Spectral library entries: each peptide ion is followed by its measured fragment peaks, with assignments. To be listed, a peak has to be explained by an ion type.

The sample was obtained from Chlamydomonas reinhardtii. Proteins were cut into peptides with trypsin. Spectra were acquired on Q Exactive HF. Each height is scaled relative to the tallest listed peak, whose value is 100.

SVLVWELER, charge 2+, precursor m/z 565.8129
159.092;4 Imm-W,159.113;10 a2
175.119;10 y1,187.107;9 b2
300.195;6 b3,417.241;8 y3
546.288;23 y4,732.365;100 y5
831.434;44 y6,944.515;86 y7
Certainty: 0.99